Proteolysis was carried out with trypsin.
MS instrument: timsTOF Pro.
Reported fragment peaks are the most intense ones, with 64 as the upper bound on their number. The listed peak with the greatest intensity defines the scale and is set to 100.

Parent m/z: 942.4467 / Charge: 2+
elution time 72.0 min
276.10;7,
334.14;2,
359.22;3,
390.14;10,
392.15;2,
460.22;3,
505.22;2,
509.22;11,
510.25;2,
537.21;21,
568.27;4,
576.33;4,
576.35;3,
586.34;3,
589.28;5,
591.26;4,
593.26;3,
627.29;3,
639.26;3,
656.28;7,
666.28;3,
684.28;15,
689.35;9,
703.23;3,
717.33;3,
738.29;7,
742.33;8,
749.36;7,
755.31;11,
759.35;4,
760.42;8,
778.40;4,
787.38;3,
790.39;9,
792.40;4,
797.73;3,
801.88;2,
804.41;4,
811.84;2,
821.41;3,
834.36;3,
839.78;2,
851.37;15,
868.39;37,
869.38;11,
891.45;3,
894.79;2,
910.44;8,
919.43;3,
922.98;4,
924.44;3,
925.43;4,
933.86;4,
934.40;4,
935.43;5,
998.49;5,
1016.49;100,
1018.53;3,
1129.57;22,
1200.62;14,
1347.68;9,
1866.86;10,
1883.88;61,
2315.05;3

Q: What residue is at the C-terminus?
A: K (lysine).

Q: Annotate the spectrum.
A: b2+ = 276.10, b3+ = 390.14, y8++ = 460.22, a4+ = 509.22, b4+ = 537.21, a5+ = 656.28, b5-H2O+ = 666.28, b5+ = 684.28, y6+ = 689.35, b6-NH3+ = 738.29, b6+ = 755.31, y7+ = 790.39, b7-NH3+ = 851.37, b7+ = 868.39, p-CH4SO++ = 910.44, y8+ = 919.43, y9-H2O+ = 998.49, y9+ = 1016.49, y10+ = 1129.57, y11+ = 1200.62, y12+ = 1347.68, p+ = 1883.88

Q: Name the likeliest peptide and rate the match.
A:
1. M(+15.99)QNFFALPETGEIDQK 0.99

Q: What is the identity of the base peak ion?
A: The ion observed at m/z 1016.49 is y9+. It represents the last 9 residues (PETGEIDQK), charge 1+.

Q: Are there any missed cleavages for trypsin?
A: The peptide contains none.

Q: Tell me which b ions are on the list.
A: b2, b3, b4, b5, b6 and b7.

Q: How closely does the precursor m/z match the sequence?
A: Error in ppm: +0.9 (calculated m/z 942.4458).